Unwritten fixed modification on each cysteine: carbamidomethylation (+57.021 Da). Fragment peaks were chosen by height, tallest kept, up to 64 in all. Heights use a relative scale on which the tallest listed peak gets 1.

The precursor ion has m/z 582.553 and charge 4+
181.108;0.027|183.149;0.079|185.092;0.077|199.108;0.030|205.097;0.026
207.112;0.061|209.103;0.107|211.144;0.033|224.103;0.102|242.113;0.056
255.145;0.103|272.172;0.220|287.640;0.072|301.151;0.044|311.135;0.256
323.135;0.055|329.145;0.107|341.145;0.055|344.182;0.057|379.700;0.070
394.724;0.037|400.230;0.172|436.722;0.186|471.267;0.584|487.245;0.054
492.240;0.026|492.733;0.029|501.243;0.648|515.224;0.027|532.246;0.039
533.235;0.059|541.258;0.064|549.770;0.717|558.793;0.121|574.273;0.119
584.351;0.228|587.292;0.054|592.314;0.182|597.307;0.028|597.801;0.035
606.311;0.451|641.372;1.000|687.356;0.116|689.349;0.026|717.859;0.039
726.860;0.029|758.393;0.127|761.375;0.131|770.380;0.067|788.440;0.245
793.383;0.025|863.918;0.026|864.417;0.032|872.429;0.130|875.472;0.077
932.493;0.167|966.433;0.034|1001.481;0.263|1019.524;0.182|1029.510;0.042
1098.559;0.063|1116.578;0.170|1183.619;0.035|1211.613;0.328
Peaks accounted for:
  272.172 y2 +PR
  400.230 y3 +Q
  471.267 y4 +A
  584.351 y5 +L
  641.372 y6 +G
  788.440 y7 +F
  394.724 y7^2
  875.472 y8 +S
  932.493 y9 +G
  1019.524 y10 +S
  1116.578 y11 +P
  558.793 y11^2
  209.103 b2 +HA
  574.273 b5 +VEH
  287.640 b5^2
  687.356 b6 +L
  344.182 b6^2
  758.393 b7 +A
  379.700 b7^2
  872.429 b8 +N
  436.722 b8^2
  1001.481 b9 +E
  501.243 b9^2
  549.770 b10^2 +P
  1211.613 b11 +L
  606.311 b11^2
  726.860 b14^2 +PSG
  770.380 b15^2 +S
  255.145 y2-17
  1098.559 y11-18
  492.240 b9-18^2
  492.733 b9-17^2
  541.258 b10-17^2
  597.307 b11-18^2
  597.801 b11-17^2
  689.349 b13-18^2
  717.859 b14-18^2
  761.375 b15-18^2
  863.918 b17-17^2
  181.108 a2
  1183.619 a11
  183.149 internal PL-28
  185.092 internal PS
  205.097 internal FG
  211.144 internal PL
  224.103 internal PSG-18
  242.113 internal PSG
  323.135 internal NEP-18
  329.145 internal PSGS
  341.145 internal NEP
  533.235 internal PSGSFG
  864.417 b17-17^2+i
Top candidate: HAVEHLANEPLPSGSFGLAQPR
Chance of being right: 99%
Other possibilities: n/a
Modified residues: none
Elemental formula: C103H159N31O31
Theoretical neutral mass: 2326.1818 Da
Matched intensity: 90%
Backbone bonds with an ion: 17 of 21
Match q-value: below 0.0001
From protein: Mitochondrial import inner membrane translocase subunit TIM54 (CTHT_0034980, G0S6N2)
Protein's organism: Chaetomium thermophilum

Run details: The sample was sourced from Thermochaetoides thermophila. The sample: material: purified mitochondrial complex I. Cleavage enzyme: trypsin. Spectra were acquired by HCD fragmentation; the instrument was Orbitrap Fusion Lumos.